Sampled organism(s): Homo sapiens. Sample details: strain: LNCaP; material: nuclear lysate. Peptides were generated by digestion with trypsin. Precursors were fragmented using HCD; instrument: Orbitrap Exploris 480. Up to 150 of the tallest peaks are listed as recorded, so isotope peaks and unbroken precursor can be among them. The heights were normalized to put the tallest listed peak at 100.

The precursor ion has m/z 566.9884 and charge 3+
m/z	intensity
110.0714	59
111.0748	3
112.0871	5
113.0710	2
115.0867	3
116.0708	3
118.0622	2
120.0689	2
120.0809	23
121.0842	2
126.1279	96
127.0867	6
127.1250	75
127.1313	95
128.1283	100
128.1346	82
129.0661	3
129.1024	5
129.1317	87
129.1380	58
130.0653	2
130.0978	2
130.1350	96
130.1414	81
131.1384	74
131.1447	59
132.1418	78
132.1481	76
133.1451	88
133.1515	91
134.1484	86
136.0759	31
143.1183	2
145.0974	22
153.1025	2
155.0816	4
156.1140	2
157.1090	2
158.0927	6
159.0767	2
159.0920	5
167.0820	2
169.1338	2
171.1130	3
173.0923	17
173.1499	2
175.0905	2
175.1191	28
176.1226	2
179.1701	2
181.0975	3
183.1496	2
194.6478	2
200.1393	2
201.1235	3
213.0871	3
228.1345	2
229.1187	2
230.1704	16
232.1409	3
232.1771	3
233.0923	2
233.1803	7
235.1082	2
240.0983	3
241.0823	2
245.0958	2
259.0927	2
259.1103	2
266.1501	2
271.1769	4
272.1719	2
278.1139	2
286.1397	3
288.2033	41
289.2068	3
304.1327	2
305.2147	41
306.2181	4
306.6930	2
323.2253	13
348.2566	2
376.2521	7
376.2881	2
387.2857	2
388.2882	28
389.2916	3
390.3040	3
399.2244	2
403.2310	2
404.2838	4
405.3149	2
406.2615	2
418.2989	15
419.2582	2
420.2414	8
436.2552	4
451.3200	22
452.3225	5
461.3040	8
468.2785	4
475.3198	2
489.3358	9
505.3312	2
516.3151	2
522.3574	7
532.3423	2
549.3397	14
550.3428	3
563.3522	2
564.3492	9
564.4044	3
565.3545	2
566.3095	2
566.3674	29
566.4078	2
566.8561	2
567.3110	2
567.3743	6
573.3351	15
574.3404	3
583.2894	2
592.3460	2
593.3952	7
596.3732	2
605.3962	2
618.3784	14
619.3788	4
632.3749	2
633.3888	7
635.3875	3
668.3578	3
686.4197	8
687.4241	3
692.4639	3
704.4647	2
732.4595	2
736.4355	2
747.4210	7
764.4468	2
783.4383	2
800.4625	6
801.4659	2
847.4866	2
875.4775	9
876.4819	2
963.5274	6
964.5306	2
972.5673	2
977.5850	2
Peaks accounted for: y1 +R = 175.12, y2 +L = 288.20, y3 +D = 403.23, y4 +L = 516.32, y5 +G = 573.34, y6 +L = 686.42, y7 +N = 800.46, y8 +Y = 963.53, b2 +TA = 173.09, b3 +M = 304.13, b4 +K[TMTpro] = 736.44, y1-H2O = 157.11, y1-NH3 = 158.09, y2-NH3 = 271.18, y7-NH3 = 783.44, b2-H2O = 155.08, a2 = 145.10, int(GLD) = 286.14, int(LGLD) = 399.22, int(AMK[TMTpro]) = 635.39, Imm-R-NH3 = 112.09, Imm-Y = 136.08, tag ion = 305.21, reporter ion = 126.13, reporter ion = 127.13, reporter ion = 127.13, reporter ion = 128.13, reporter ion = 128.13, reporter ion = 129.13, reporter ion = 129.14, reporter ion = 130.14, reporter ion = 130.14, reporter ion = 131.14, reporter ion = 131.14, reporter ion = 132.14, reporter ion = 132.15, reporter ion = 133.15, reporter ion = 133.15, reporter ion = 134.15, y1 isotope = 176.12, y2 isotope = 289.21, tag ion isotope = 306.22, y5 isotope = 574.34, y6 isotope = 687.42, y7 isotope = 801.47, y8 isotope = 964.53
First choice: TAMK[TMTpro]YNLGLDLR
Assignment confidence: very high, 99%
Molecular formula: C69[13C]7H128N18[15N]2O21S
Calculated monoisotopic mass: 1697.9459 Da
Precursor error: -1.5 ppm
Intensity explained: 75%
Cleavages seen: 10 of 11
Order not shown by the fragments: T1-A2